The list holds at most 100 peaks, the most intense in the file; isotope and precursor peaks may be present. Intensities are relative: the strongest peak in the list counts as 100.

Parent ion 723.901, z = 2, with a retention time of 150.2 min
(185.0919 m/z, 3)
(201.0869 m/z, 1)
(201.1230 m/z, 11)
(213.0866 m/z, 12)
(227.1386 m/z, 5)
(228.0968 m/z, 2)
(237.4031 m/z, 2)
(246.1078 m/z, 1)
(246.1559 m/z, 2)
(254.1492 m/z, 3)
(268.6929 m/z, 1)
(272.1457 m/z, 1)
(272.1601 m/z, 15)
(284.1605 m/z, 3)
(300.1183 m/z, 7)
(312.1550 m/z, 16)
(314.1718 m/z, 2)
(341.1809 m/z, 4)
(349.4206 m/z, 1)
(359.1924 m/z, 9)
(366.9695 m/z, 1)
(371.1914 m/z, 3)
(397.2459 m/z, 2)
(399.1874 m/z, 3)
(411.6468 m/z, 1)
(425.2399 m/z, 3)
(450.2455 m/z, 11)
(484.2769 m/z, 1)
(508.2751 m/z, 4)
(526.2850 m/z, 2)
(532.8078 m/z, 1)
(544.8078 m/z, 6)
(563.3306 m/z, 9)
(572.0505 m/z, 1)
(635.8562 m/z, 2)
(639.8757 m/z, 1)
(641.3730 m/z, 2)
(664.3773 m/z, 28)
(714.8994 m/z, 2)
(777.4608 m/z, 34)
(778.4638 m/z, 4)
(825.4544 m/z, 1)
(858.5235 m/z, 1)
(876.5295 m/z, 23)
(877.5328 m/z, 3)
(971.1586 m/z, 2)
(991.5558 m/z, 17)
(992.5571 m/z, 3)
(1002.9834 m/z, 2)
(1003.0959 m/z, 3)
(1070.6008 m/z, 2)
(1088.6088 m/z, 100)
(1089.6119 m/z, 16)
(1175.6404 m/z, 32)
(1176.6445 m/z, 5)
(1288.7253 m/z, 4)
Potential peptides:
* SALSPDVLTIGFAR (0.99)
Theoretical neutral mass: 1445.7878 Da
Share of listed intensity explained: 90%
Cleavages seen: 10 of 13
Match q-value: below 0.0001
From protein: Glycogen phosphorylase family protein (CT1596, Q8KC30)
Fragment assignments:
* 185.0919 = int. SP
* 201.1230 = int. LS
* 213.0866 = int. PD
* 246.1559 = y2+
* 254.1492 = b3-H2O+
* 272.1601 = b3+
* 300.1183 = int. SPD
* 312.1550 = int. PDV
* 341.1809 = b4-H2O+
* 359.1924 = b4+
* 399.1874 = int. SPDV
* 425.2399 = int. PDVL
* 450.2455 = y4+
* 526.2850 = int. PDVLT
* 544.8078 = y10++
* 563.3306 = y5+
* 635.8562 = y12-H2O++
* 664.3773 = y6+
* 714.8994 = p-H2O++
* 777.4608 = y7+
* 778.4638 = y7+ isotope
* 858.5235 = y8-H2O+
* 876.5295 = y8+
* 877.5328 = y8+ isotope
* 991.5558 = y9+
* 992.5571 = y9+ isotope
* 1070.6008 = y10-H2O+
* 1088.6088 = y10+
* 1089.6119 = y10+ isotope
* 1175.6404 = y11+
* 1176.6445 = y11+ isotope
* 1288.7253 = y12+

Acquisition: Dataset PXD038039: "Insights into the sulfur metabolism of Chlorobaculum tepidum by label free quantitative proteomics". Sample: Chlorobaculum tepidum TLS. Recorded for this sample: material: whole cell lysate; time: 40 hours post incubation. Digestion of the proteins employed trypsin. MS2 fragmentation method: HCD.